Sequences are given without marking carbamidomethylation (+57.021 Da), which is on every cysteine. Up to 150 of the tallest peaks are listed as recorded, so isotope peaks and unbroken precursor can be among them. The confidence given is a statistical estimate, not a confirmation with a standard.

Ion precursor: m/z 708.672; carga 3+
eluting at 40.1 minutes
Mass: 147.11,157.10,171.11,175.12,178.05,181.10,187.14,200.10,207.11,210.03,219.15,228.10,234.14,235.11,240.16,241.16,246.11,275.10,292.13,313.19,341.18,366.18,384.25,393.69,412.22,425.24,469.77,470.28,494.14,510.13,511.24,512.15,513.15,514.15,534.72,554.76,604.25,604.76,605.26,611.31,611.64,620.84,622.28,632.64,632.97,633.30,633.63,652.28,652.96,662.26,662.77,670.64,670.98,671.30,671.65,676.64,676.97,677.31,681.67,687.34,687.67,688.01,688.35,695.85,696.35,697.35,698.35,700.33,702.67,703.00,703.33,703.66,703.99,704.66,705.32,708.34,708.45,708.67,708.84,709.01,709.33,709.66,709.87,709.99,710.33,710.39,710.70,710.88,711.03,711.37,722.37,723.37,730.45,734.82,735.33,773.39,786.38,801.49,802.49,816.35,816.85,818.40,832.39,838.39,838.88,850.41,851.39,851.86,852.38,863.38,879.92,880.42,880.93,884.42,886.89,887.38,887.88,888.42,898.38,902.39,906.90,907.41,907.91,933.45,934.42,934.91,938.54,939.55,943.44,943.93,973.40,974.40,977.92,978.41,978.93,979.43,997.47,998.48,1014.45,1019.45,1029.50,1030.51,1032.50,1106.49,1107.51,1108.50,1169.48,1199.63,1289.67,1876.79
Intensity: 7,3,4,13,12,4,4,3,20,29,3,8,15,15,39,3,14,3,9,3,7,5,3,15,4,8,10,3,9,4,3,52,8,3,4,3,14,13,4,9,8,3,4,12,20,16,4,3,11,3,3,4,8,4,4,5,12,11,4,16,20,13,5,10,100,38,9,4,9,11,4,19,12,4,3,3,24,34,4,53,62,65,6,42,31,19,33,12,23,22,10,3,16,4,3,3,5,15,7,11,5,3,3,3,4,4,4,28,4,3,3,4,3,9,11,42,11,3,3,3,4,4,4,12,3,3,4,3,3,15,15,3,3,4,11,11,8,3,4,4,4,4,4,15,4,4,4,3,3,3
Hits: {"IDHEM(ox)QDETAHASLLIER": 0.90}
Formula: C88H142N26O33S | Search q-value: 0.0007 | From protein: Bacterial ferritin (bfrA, P24602) | Position in protein: 44-61 | Organism: Synechocystis sp. | Order taken from the database: E4-A10, S13-E17
Assignments: 175.12 (y1), 366.18 (b3), 469.77 (y8 2+), 470.28 (y8 2+ iso1), 632.64 (y16 3+), 632.97 (y16 3+ iso1), 633.30 (y16 3+ iso2), 633.63 (y16 3+ iso3), 662.26 (b11 2+), 662.77 (b11 2+ iso1), 670.98 (y17 3+), 671.30 (y17 3+ iso1), 687.34 (precursor-CH4SO 3+), 687.67 (precursor-CH4SO 3+ iso1), 688.01 (precursor-CH4SO 3+ iso2), 688.35 (precursor-CH4SO 3+ iso3), 702.67 (precursor-H2O 3+), 703.00 (precursor-H2O 3+ iso1), 703.33 (precursor-H2O 3+ iso2), 708.67 (precursor 3+), 730.45 (y6), 801.49 (y7), 802.49 (y7 iso1), 879.92 (y15 2+), 880.42 (y15 2+ iso1), 880.93 (y15 2+ iso2), 938.54 (y8), 939.55 (y8 iso1)

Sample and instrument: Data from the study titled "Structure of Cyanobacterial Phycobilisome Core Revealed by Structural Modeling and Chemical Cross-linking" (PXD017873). The sample was sourced from Synechocystis sp. PCC 6803 substr. GT-S. Sample conditions: treatment: BS3 chemical cross-linking. The digesting enzyme was trypsin. The instrument was Q Exactive HF.